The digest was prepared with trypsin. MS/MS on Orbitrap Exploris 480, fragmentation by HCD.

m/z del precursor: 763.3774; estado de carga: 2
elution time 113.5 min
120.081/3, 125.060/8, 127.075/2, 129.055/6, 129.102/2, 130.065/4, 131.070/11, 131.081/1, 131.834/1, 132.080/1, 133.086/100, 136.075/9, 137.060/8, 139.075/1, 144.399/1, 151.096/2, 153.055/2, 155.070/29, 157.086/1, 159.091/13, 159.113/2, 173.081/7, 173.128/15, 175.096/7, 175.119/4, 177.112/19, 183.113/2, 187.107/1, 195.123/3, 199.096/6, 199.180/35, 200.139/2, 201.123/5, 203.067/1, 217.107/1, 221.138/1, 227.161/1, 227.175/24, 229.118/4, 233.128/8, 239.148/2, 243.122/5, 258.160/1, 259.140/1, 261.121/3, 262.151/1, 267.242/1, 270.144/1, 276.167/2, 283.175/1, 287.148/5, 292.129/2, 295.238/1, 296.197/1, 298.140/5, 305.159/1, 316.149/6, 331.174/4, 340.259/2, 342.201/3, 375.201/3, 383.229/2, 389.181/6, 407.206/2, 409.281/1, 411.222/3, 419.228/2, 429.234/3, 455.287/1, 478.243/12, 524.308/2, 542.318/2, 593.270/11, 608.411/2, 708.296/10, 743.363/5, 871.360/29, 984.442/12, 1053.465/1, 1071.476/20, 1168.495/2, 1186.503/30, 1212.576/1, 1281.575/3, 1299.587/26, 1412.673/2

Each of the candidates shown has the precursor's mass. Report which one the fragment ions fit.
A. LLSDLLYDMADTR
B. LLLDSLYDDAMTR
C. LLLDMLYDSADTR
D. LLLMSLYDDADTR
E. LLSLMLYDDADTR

The peptide is LLLDSLYDDAMTR (B). Matched ions (b and y): 12 for A, 16 for B, 9 for C, 7 for D and 6 for E.

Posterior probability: 99%
Peak labels: 136.075 (immonium Y); 173.128 (SL-CO internal); 175.119 (y1); 183.113 (SL-H2O internal); 199.180 (a2); 201.123 (SL internal); 203.067 (DS internal); 227.175 (b2); 229.118 (LD internal); 259.140 (y2-NH3); 276.167 (y2); 298.140 (LDS-H2O internal); 316.149 (LDS internal); 340.259 (b3); 342.201 (LLD internal); 407.206 (y3); 429.234 (LLDS internal); 455.287 (b4); 478.243 (y4); 524.308 (b5-H2O); 542.318 (b5); 593.270 (y5); 708.296 (y6); 871.360 (y7); 984.442 (y8); 1053.465 (y9-H2O); 1071.476 (y9); 1168.495 (y10-H2O); 1186.503 (y10); 1281.575 (y11-H2O); 1299.587 (y11); 1412.673 (y12)